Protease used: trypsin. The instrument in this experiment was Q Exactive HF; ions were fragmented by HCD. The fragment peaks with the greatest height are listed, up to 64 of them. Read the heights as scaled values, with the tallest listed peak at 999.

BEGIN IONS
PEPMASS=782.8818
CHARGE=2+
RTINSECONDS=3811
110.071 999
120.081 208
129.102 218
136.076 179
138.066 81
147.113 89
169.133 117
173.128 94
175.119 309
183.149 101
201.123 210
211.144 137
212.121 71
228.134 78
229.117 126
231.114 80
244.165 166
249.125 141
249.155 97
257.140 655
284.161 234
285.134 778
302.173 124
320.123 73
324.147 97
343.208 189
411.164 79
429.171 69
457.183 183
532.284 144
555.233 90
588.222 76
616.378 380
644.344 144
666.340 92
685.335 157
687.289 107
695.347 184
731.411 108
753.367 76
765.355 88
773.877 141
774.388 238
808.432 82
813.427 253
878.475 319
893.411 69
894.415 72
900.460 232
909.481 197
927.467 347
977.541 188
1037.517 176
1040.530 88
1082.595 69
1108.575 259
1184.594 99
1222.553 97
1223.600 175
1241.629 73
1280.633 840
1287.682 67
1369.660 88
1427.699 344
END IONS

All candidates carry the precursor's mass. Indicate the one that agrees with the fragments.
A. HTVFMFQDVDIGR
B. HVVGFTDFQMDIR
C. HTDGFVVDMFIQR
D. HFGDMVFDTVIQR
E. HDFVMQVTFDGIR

(D)
The b and y ion matches total 2 for A, 2 for B, 3 for C, 13 for D and 2 for E.

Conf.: confident, 99%
Fragment ions: 110.07 imm H, 1280.63 y11, 285.13 b2, 257.14 a2, 616.38 y5, 1427.70 y12, 878.48 y7, 175.12 y1, 1108.58 y9, 201.12 internal TV, 120.08 imm F, 977.54 y8, 457.18 b4, 1223.60 y10, 773.88 p-H2O^2, 731.41 y6, 687.29 b6, 324.15 b3-H2O, 173.13 internal TV-CO, 231.11 internal MV, 588.22 b5, 320.12 internal FGD
Probably mixed in: STIVPEDNVITGNVTLYGATAGR [z=3] - 302.17 b3, 532.28 y6, 695.35 y7, 808.43 y8, 909.48 y9